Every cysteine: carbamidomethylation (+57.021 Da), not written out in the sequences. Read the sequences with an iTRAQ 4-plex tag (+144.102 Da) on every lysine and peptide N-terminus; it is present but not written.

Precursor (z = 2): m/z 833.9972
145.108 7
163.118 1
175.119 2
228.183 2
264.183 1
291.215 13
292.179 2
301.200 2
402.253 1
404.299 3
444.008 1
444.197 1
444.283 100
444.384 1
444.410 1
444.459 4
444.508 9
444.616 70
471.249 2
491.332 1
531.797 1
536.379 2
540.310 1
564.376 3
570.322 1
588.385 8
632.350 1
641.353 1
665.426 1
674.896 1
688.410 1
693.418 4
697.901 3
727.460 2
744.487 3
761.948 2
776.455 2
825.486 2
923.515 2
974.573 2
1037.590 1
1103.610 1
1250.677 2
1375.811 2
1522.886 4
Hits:
- FKETERPSIK | 99%
Modifications: only the fixed ones; Formula: C67[13C]9H127N18[15N]3O20; Theoretical neutral mass: 1665.9779 Da; Explained intensity: 23%; Bond coverage: 8 of 9; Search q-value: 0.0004; Neutral mass: 1665.980 Da; Residues the ladder does not order: T4-E5
Peak labels: 145.108 is intact tag, 264.183 is a1, 291.215 is y1, 292.179 is b1, 404.299 is y2, 491.332 is y3, 531.797 is b6-NH3++, 536.379 is a2, 540.310 is b6++, 564.376 is b2, 588.385 is y4, 632.350 is b8++, 665.426 is a3, 688.410 is y9++, 693.418 is b3, 727.460 is y5-NH3, 744.487 is y5, 776.455 is b4-H2O, 825.486 is precursor-NH3++, 923.515 is b5, 974.573 is y7, 1103.610 is y8, 1375.811 is y9

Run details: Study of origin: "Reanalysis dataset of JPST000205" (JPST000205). Sample origin: Homo sapiens. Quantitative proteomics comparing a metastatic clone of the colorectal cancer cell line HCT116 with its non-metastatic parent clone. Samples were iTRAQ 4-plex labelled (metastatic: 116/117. Experimental condition: strain: HCT116; material: cells; health: colorectal cancer; itraq mix: metastatic clone (116, 117) vs non-metastatic parent clone (114, 115). For digestion, trypsin was used. Instrument used: LTQ Orbitrap Velos.